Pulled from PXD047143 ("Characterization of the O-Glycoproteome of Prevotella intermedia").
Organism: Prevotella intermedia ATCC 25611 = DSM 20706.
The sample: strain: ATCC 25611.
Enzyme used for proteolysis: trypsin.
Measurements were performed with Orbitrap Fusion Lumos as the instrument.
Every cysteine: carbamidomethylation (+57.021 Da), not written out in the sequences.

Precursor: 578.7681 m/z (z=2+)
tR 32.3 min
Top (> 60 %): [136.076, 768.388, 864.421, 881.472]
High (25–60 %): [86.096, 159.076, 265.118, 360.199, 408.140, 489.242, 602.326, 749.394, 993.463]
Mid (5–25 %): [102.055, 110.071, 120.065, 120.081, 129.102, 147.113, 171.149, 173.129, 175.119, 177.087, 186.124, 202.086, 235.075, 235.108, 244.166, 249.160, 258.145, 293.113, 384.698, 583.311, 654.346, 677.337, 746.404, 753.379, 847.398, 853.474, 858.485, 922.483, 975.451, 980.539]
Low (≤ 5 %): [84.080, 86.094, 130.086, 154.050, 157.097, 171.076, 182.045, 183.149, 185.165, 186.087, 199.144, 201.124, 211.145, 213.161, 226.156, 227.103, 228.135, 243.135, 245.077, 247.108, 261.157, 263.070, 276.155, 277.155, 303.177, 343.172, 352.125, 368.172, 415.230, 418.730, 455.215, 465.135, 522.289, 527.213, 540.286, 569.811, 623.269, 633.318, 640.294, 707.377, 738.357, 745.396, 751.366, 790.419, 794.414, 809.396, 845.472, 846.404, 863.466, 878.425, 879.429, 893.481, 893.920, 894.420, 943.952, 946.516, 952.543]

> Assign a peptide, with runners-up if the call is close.
YEDFLEGQR
Confidence: near certain

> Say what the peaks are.
L/I immonium at 86.10, E immonium at 102.06, F immonium at 120.08, Y immonium at 136.08, y1 at 175.12, int GQ at 186.09, int LE at 243.14, int ED at 245.08, int FL at 261.16, a2 at 265.12, b2 at 293.11, y2 at 303.18, y3-NH3 at 343.17, y3 at 360.20, b3 at 408.14, y4 at 489.24, y5 at 602.33, y6 at 749.39, y7-H2O at 846.40, y7-NH3 at 847.40, y7 at 864.42, y8-H2O at 975.45, y8 at 993.46

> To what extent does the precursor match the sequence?
m/z calculated: 578.7671. Resulting error: +1.7 ppm.

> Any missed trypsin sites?
The peptide contains none.